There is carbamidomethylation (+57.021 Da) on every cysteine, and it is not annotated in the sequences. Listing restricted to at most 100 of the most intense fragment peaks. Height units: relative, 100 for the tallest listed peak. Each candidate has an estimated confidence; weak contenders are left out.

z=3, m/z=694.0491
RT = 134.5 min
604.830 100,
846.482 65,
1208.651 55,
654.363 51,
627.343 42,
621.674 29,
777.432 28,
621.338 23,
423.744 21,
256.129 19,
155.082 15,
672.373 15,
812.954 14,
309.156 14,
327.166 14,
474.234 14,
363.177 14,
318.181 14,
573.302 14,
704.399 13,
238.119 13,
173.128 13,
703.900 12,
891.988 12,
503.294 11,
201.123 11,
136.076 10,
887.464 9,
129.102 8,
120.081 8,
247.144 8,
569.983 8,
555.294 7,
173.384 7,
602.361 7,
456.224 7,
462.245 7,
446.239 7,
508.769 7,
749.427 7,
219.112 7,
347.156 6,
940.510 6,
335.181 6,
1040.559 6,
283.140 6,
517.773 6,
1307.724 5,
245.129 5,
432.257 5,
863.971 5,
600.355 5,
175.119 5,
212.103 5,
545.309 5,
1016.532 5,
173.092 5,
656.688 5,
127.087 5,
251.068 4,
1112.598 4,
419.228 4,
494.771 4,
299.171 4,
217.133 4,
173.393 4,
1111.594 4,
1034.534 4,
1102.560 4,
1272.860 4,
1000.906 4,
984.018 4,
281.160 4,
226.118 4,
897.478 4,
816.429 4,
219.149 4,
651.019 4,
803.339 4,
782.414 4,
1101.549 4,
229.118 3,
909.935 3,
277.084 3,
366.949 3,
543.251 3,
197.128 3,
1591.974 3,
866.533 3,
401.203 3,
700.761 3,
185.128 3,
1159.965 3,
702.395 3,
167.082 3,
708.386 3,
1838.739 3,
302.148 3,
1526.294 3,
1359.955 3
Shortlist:
1. LSPGTAFVVPAGHPFVAVASR: 99%
PTMs: none | Precursor mass error: -0.5 ppm | Intensity explained: 67%
Peak labels: {"Imm-F": 120.081, "internal-PG-CO": 127.087, "internal-PG": 155.082, "internal-TA": 173.092, "a2": 173.128, "y1": 175.119, "internal-VP": 197.128, "b2": 201.123, "internal-PF-CO": 217.133, "internal-AF": 219.112, "internal-FV-CO": 219.149, "internal-PAG": 226.118, "internal-PGT-H2O": 238.119, "internal-PF": 245.129, "internal-FV": 247.144, "internal-PGT": 256.129, "internal-AFV": 318.181, "internal-PGTA": 327.166, "internal-PAGH": 363.177, "internal-TAFV": 419.228, "y8(2+)": 423.744, "y4": 432.257, "internal-PGTAF": 474.234, "y5": 503.294, "internal-PGTAFV": 573.302, "y6": 602.361, "y12(2+)": 604.830, "y19(3+)": 627.343, "y13(2+)": 654.363, "y14(2+)": 703.900, "y14(2+) isotope": 704.399, "y7": 749.427, "y15(2+)": 777.432, "y16(2+)": 812.954, "y8": 846.482, "y18(2+)": 891.988, "y19(2+)": 940.510, "y20(2+)": 984.018, "y11": 1111.594, "y11 isotope": 1112.598, "y12": 1208.651, "y13": 1307.724}

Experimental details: The sample: organism: human gut microbiota; material: fecal microbes (stool). The proteins underwent trypsin digestion. For these measurements the instrument was Orbitrap Fusion and fragmentation was done by HCD.